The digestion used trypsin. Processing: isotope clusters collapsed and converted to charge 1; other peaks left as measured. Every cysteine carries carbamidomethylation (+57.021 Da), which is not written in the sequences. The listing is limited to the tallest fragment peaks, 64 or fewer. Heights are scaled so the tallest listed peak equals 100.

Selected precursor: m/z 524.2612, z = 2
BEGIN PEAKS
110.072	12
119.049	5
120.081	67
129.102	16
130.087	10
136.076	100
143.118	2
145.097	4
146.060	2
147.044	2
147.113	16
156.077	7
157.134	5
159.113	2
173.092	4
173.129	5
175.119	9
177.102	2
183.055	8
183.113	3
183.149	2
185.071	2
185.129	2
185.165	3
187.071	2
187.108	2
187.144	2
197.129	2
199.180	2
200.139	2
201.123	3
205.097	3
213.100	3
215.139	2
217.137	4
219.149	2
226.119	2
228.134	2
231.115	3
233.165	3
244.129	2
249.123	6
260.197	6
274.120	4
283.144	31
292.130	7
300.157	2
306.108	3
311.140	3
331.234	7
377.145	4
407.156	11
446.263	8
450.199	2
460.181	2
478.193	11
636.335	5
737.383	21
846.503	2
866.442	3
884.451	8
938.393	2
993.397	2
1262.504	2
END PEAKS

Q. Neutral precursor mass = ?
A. Subtract 1.00728 from the m/z and multiply the result by 2: 1046.508 Da.

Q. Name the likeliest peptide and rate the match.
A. YFTW[+3.9949]DALK
Estimated confidence: 90%
Could also be: n/a

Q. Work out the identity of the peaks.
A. 136.076 Imm-Y | 120.081 Imm-F | 283.144 a2 | 737.383 y6 | 147.113 y1 | 129.102 y1-H2O | 407.156 TW[+3.9949]D internal | 478.193 TW[+3.9949]DA internal | 130.087 y1-NH3 | 446.263 y4 | 884.451 y7 | 292.130 TW[+3.9949] internal | 331.234 y3 | 260.197 y2 | 249.123 FT internal | 636.335 y5 | 157.134 AL-CO internal | 377.145 W[+3.9949]DA internal | 274.120 TW[+3.9949]-H2O internal | 231.115 FT-H2O internal | 306.108 W[+3.9949]D internal | 866.442 y7-H2O | 311.140 b2 | 187.071 DA internal | 185.129 AL internal | 300.157 DAL internal

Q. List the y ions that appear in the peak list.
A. y1, y2, y3, y4, y5, y6 and y7.

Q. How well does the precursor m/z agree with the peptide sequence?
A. Calculated m/z: 524.2609; error: +0.5 ppm.